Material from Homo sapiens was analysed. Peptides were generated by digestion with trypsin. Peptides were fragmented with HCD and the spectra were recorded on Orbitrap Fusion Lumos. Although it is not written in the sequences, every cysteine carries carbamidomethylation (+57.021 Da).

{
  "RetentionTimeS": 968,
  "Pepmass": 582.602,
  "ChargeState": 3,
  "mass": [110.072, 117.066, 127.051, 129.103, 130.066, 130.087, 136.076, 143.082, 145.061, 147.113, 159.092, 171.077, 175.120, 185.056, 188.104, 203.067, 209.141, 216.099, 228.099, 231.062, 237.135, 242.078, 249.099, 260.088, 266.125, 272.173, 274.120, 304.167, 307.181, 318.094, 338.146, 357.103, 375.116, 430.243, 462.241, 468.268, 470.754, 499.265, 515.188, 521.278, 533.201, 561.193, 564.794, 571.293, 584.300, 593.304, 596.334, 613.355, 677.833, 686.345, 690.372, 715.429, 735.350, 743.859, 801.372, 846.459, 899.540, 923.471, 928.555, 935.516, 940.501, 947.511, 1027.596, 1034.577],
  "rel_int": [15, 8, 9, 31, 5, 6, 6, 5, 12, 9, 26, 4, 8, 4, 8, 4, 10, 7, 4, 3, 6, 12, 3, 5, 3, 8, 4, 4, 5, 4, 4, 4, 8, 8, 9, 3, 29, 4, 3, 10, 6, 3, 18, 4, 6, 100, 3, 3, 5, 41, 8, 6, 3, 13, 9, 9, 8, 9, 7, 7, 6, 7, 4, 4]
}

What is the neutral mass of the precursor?
Multiplying (m/z − 1.00728) by 3 gives a neutral mass of 1744.784 Da.

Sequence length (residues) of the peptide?
A total of 16 residues.

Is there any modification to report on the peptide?
No.

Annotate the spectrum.
175.120 (y1), 272.173 (y2), 613.355 (y5), 307.181 (y5++), 940.501 (y8), 470.754 (y8++), 521.278 (y9++), 564.794 (y10++), 593.304 (y11++), 686.345 (y12++), 743.859 (y13++), 801.372 (y14++), 145.061 (b2), 260.088 (b3), 375.116 (b4), 561.193 (b5), 468.268 (y4-NH3), 596.334 (y5-NH3), 923.471 (y8-NH3), 462.241 (y8-NH3++), 584.300 (y11-H2O++), 677.833 (y12-NH3++), 735.350 (y13-NH3++), 127.051 (b2-H2O), 242.078 (b3-H2O), 357.103 (b4-H2O), 117.066 (a2), 533.201 (a5), 185.056 (internal SD-H2O), 203.067 (internal SD), 231.062 (internal DD), 318.094 (internal SDD), 159.092 (imm. W)

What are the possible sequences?
GSDDWGSTPTEQGRPR
Probability correct: 0.99

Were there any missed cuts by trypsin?
The peptide contains none.

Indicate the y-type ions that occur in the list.
y1, y2, y5, y8, y9, y10, y11, y12, y13 and y14.